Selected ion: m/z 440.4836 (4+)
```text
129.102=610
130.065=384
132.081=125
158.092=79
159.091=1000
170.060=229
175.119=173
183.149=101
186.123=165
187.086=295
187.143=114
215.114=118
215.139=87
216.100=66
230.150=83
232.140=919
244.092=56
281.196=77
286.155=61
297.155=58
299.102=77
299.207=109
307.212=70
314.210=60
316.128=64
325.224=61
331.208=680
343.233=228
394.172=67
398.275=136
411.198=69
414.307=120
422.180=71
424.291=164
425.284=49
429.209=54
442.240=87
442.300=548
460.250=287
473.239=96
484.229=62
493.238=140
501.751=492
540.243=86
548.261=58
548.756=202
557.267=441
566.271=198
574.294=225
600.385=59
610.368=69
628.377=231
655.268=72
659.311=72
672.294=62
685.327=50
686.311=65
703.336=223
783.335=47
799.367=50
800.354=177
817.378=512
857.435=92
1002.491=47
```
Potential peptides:
1. KTIVWEGKNENEVGR [0.99]
Mods: none
Error: -0.4 ppm
Protein match: GDP-mannose 4,6 dehydratase (GMDS, O60547)
Position in protein: 294-308
Protein's organism: Homo sapiens
Precursor neutral mass: 1757.905 Da
Stretches of unproven order: K1-T2
Interpreted peaks:
158.092 y1-17
159.091 imm(W)
175.119 y1
186.123 int. GK
187.143 int. TI-28
215.114 y2-17
215.139 int. TI
230.150 b2
232.140 y2
244.092 int. NE
286.155 int. VW
316.128 int. WE
325.224 b3-18
331.208 y3
343.233 b3
414.307 a4
424.291 b4-18
429.209 int. EGKN
442.240 y4-18
442.300 b4
460.250 y4
473.239 y8^2
493.238 y9-17^2
501.751 y9^2
557.267 y5-17
566.271 y10^2
574.294 y5
600.385 a5
610.368 b5-18
628.377 b5
659.311 y11^2
685.327 y6-18
686.311 y6-17
703.336 y6
799.367 y7-18
800.354 y7-17
817.378 y7
1002.491 y9

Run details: The analysed material came from Homo sapiens. How were the ions fragmented? By HCD.